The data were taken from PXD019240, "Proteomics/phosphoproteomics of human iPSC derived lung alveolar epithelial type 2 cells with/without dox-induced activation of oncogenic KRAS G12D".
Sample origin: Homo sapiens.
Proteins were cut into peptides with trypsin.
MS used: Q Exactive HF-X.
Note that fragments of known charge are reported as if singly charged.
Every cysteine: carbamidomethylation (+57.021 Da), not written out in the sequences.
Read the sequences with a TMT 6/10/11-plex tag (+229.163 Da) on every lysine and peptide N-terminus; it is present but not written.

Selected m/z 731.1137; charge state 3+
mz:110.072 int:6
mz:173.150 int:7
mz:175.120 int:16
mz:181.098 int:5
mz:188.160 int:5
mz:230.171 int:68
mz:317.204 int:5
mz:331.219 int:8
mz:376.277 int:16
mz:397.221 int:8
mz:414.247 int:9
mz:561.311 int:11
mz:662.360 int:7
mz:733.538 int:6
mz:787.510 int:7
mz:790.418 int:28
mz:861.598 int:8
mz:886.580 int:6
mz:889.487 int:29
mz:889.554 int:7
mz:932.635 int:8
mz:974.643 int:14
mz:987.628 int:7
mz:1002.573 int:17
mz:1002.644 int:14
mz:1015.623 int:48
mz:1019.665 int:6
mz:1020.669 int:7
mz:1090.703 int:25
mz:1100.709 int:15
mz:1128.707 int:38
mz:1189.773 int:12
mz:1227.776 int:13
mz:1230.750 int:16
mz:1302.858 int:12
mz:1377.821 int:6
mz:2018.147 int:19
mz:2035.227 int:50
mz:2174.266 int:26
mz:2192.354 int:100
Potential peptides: {"TTETQVLVASAQKK": "high"}
Molecular formula: C88[13C]12H174N21[15N]3O29
Theoretical neutral mass: 2190.3192 Da
Precursor error: +0.0 ppm
Matched intensity: 40%
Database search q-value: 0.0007
Protein's organism: Homo sapiens
Observed mass: 2190.319 Da
Stretches of unproven order: T2-E3
Annotation:
230.171,cleaved tag
889.487,b6
790.418,b5
1090.703,y6
1002.573,b7
376.277,y1
1002.644,y5-NH3
1189.773,y7
1302.858,y8
561.311,b3
331.219,b1
932.635,y4
861.598,y3
662.360,b4
1020.669,y5 iso1
733.538,y2
1019.665,y5